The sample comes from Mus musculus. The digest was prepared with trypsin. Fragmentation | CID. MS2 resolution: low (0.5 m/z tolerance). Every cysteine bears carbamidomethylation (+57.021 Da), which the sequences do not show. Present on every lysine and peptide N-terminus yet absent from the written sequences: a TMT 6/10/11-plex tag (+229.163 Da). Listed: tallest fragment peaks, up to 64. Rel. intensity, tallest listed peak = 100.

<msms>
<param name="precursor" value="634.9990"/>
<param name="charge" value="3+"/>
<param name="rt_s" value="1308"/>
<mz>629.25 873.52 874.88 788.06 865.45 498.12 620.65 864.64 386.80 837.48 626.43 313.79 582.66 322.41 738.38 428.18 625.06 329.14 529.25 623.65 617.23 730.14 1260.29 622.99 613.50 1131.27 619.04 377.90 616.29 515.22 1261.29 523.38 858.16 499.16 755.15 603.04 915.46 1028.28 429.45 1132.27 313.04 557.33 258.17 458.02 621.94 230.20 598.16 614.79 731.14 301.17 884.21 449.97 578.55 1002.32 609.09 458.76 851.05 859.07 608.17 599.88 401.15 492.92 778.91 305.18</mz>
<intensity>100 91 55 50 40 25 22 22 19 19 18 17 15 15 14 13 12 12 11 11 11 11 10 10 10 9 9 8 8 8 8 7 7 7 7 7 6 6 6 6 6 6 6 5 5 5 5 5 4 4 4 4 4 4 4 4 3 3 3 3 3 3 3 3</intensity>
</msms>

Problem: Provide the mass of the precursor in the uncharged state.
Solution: Neutral mass: 1901.975 Da; formula: (m/z − 1.00728) × 3.

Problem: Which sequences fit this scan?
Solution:
1) VVTSNQGSEEQPSRR 99%

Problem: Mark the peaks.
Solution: {"y4++": 258.17, "a1": 301.17, "y5++": 322.41, "b1": 329.14, "y6++": 386.80, "y3-NH3": 401.15, "b2": 428.18, "y4-NH3": 498.12, "y4-NH3 iso1": 499.16, "y4": 515.22, "y9++": 523.38, "b3": 529.25, "b9-H2O++": 557.33, "b4": 616.29, "p-H2O+++": 629.25, "y13++": 738.38, "y14++": 788.06, "b7": 915.46, "b8": 1002.32}

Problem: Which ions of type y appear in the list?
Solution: y4, y5, y6, y9, y13 and y14.

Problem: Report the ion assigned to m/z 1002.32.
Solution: That peak, m/z 1002.32, is b8: the first 8 residues (VVTSNQGS), charge 1+.

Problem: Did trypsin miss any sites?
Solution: The peptide has 1, after R14.